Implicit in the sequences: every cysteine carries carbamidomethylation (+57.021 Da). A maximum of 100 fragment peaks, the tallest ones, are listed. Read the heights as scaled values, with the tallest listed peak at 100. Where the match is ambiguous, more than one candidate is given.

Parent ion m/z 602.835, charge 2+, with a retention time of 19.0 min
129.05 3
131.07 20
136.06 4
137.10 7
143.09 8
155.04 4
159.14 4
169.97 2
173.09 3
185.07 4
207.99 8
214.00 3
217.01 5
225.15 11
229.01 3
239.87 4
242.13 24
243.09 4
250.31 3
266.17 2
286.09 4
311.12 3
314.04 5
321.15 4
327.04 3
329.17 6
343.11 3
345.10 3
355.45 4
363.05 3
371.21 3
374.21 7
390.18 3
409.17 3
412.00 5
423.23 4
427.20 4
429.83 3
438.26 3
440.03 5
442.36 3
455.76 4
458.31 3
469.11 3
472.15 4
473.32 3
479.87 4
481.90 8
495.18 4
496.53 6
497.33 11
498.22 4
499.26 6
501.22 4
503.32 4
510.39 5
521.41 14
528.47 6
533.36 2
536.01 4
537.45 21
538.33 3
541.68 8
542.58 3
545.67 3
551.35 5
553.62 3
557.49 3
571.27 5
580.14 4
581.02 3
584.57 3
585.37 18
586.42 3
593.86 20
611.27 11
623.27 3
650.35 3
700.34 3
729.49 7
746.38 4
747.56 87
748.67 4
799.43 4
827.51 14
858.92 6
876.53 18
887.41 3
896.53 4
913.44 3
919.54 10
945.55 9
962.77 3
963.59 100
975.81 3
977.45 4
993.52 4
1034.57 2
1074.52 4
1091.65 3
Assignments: y4+ 521.41, y5+ +E 650.35, y6+ +P 747.56, y7+ +E 876.53, y8+ +S 963.59, y9+ +Q 1091.65, b2+ +LQ 242.13, b3+ +S 329.17, b4+ +E 458.31, y6-H2O+ 729.49, y8-H2O+ 945.55, b2-NH3+ 225.15, b3-H2O+ 311.12, y9-H2O++ or b5-H2O+ 537.45, parent-H2O++ 593.86, y6+ M+1 748.67
Possible identities:
#1 LQSEPESIR(+10)K(+8): almost certain, 99%
Modifications: a heavy SILAC label on R9 and a heavy SILAC label on K10; Molecular formula: C38[13C]12H87N9[15N]6O18; Calculated mass: 1203.6578 Da; Intensity explained: 46%; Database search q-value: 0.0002; Neutral mass: 1203.655 Da

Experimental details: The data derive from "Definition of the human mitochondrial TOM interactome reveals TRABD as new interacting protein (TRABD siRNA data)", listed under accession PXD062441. The sample was prepared from Homo sapiens. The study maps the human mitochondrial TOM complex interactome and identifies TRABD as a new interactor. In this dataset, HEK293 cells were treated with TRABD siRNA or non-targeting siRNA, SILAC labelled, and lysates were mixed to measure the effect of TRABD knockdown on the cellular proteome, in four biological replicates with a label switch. Sample conditions: strain: HEK293 Flp-In T-REx; material: whole cell lysate; medium: SILAC DMEM high glucose with 10% dialyzed FBS; time: 72 h after siRNA transfection; silac mix: TRABD siRNA versus non-targeting siRNA. Digestion of the proteins employed trypsin. Mass spectrometer Orbitrap Ascend, fragmentation HCD. Fragment m/z values are accurate only to about 0.5.